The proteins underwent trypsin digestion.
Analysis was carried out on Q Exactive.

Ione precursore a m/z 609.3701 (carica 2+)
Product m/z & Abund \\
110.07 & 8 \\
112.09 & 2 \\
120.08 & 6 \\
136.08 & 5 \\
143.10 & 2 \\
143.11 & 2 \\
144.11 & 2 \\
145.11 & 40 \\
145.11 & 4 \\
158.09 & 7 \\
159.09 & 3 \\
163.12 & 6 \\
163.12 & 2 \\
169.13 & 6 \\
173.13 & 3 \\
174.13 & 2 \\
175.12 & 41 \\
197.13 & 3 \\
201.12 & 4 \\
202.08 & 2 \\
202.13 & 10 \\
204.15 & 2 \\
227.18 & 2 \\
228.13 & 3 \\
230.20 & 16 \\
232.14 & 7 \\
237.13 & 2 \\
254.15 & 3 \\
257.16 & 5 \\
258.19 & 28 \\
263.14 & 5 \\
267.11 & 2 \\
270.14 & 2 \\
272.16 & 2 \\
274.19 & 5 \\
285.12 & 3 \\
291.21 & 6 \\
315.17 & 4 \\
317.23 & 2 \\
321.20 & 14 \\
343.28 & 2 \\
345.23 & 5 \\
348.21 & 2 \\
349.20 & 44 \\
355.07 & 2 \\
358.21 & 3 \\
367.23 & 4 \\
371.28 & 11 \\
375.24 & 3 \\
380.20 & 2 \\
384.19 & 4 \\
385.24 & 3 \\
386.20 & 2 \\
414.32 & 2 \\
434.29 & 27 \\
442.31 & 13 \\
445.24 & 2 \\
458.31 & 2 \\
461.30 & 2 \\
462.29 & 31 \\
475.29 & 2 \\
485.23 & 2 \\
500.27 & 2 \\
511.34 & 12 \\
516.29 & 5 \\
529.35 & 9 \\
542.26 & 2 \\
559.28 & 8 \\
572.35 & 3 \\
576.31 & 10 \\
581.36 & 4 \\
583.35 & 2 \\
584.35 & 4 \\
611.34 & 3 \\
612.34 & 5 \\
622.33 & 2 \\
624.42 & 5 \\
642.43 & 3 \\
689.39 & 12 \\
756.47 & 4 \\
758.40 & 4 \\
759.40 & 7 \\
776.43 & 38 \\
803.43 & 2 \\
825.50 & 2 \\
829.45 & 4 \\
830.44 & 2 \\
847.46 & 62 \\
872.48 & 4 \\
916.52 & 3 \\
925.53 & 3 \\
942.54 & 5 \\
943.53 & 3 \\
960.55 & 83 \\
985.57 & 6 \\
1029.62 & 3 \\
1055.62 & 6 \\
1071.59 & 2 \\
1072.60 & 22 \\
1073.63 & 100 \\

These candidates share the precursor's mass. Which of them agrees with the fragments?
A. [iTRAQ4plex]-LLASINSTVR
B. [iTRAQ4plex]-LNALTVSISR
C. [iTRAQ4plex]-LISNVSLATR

A fits best.

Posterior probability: 99%
Peak labels: {"175.12": "y1", "274.19": "y2", "375.24": "y3", "576.31": "y5", "689.39": "y6", "776.43": "y7", "847.46": "y8", "960.55": "y9", "258.19": "b1", "371.28": "b2", "442.31": "b3", "529.35": "b4", "642.43": "b5", "756.47": "b6", "158.09": "y1-NH3", "257.16": "y2-NH3", "358.21": "y3-NH3", "445.24": "y4-NH3", "559.28": "y5-NH3", "759.40": "y7-NH3", "829.45": "y8-H2O", "830.44": "y8-NH3", "942.54": "y9-H2O", "943.53": "y9-NH3", "511.34": "b4-H2O", "624.42": "b5-H2O", "825.50": "b7-H2O", "230.20": "a1", "343.28": "a2", "414.32": "a3", "173.13": "int. SI-CO", "201.12": "int. SI", "202.08": "int. NS", "228.13": "int. IN", "254.15": "int. LAS-H2O", "272.16": "int. LAS", "315.17": "int. SIN", "385.24": "int. LASI", "386.20": "int. ASIN", "112.09": "imm. R-NH3", "145.11": "whole tag"}